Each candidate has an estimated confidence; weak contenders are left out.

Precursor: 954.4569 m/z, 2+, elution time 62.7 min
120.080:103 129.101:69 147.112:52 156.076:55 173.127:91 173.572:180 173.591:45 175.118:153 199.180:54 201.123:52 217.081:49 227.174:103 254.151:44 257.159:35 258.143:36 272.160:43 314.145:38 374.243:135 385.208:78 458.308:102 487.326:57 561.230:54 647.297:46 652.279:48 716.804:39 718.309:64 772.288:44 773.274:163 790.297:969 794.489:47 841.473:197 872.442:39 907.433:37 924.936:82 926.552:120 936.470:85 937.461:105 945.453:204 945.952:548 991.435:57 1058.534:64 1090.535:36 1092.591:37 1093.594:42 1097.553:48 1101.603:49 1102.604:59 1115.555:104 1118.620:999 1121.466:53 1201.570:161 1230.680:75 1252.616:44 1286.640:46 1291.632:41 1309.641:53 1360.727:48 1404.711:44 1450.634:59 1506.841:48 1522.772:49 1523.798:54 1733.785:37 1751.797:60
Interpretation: RPSANC[+45.9877]DPYAVTEAIVR (prob. 0.90)
Modified residues: methylthio (MMTS) blocking on C6 | Chemical formula: C80H130N24O26S2 | Monoisotopic mass: 1906.9030 Da | Share of listed intensity explained: 60% | Backbone bonds with an ion: 5 of 16 | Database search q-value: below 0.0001 | Neutral mass: 1906.899 Da | Residues whose order the peaks leave open: P2-D7, P8-A10, V11-E13, A14-V16
Peak identities:
y1 +R	175.118
y4 +AIV	458.308
y10	1118.620
y16	1751.797
b7	790.297
b10 +PYA	1121.466
b10^2+	561.230
b13 +VTE	1450.634
b16 +AIV	1733.785
y2-NH3	257.159
y8-NH3	841.473
y10-NH3	1101.603
b7-H2O	772.288
b7-NH3	773.274
b12-H2O^2+	652.279
b13-H2O^2+	716.804
p-H2O^2+	945.453
p-NH3^2+	945.952
int VT-CO	173.127
int VT	201.123
int AVT-H2O	254.151
int AVT	272.160
y10-NH3 iso1	1102.604

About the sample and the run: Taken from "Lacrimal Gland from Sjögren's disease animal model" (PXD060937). The biological material was derived from Mus musculus. Proteins were proteolysed with trypsin. Tandem mass spectra were obtained on Orbitrap Fusion ETD by means of HCD fragmentation.